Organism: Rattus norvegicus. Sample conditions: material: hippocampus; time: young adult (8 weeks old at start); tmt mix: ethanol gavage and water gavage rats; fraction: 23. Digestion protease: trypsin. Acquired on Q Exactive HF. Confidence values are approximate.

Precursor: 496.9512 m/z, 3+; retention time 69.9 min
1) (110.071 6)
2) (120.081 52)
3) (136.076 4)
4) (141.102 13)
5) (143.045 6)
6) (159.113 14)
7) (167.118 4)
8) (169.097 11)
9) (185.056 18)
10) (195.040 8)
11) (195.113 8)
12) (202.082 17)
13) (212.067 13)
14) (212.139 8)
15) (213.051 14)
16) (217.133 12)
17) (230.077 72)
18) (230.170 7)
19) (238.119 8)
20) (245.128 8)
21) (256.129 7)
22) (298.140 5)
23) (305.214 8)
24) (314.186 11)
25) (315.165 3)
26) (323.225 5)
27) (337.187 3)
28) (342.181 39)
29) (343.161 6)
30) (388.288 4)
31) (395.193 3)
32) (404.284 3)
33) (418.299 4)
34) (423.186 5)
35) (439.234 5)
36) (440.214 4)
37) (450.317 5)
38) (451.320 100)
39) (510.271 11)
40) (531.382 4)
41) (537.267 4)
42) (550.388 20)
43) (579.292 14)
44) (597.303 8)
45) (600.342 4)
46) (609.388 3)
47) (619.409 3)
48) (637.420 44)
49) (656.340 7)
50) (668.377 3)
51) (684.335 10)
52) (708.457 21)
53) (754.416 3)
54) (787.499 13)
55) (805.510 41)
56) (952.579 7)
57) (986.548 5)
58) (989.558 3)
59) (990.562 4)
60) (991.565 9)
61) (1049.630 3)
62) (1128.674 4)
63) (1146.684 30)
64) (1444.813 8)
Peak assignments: 451.32 = y1+ +K[+304.2071], 550.39 = y2+ +V, 637.42 = y3+ +S, 708.46 = y4+ +A, 805.51 = y5+ +P, 952.58 = y6+ +F, 1049.63 = y7+ +P, 1146.68 = y8+ +P, 230.08 = b2+ +DN, 343.16 = b3+ +L, 440.21 = b4+ +P, 537.27 = b5+ +P, 684.34 = b6+ +F, 619.41 = y3-H2O+, 787.50 = y5-H2O+, 1128.67 = y8-H2O+, 212.07 = b2-H2O+, 213.05 = b2-NH3+, 423.19 = b4-NH3+, 202.08 = a2+, 315.17 = a3+, 656.34 = a6+, 141.10 = PA-CO internal, 167.12 = PP-CO internal, 169.10 = PA internal, 195.11 = PP internal, 217.13 = PF-CO internal, 238.12 = PAS-H2O internal, 245.13 = PF internal, 256.13 = PAS internal, 342.18 = PPF internal, 439.23 = PPFP internal, 510.27 = PPFPA internal, 597.30 = PPFPAS internal, 120.08 = imm. F, 305.21 = whole tag
Match: DNLPPFPASVK[+304.2071]
Reliability: 0.99
Elemental formula: C63[13C]7H110N14[15N]2O19; Monoisotopic mass: 1487.8309 Da; Backbone bonds with an ion: 9 of 10; Protein match: Gephyrin (Gphn, Q03555); Neutral mass: 1487.832 Da; Order not shown by the fragments: D1-N2